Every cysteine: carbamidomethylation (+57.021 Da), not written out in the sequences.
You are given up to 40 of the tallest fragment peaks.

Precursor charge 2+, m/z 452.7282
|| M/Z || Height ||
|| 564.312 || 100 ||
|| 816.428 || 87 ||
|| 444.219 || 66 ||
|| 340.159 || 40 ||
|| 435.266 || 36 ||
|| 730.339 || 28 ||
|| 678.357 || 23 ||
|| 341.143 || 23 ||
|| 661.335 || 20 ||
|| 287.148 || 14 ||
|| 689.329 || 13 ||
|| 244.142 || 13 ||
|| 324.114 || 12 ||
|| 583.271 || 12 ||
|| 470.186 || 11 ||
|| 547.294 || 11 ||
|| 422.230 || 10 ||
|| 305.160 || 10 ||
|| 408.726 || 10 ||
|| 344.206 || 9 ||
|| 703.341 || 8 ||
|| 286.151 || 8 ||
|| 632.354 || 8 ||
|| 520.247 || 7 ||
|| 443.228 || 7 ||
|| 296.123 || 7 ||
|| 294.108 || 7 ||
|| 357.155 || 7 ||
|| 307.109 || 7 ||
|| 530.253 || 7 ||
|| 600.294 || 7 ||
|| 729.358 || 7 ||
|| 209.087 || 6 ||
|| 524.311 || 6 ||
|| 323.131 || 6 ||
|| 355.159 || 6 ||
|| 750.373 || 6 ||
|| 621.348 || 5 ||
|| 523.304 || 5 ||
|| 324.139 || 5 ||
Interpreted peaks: 564.312 = y4, 444.219 = prec-NH3 2+, 435.266 = y3, 730.339 = b6, 341.143 = b3, 661.335 = y5, 324.114 = b3-NH3, 583.271 = b5, 470.186 = b4, 547.294 = y4-NH3, 305.160 = y2-NH3, 357.155 = b6-NH3 2+, 323.131 = b3-H2O, 355.159 = internal-KN(-nh3)E
Match: DKN(-nh3)ELFR [possible, 45%] or another sequence or form [possible, 55%]

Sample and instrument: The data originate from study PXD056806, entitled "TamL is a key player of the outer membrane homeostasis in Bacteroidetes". The sample derives from Flavobacterium johnsoniae. Sample details: medium: CYE medium. Digestion of the proteins employed trypsin. The mass spectrometer used for acquisition was timsTOF Pro.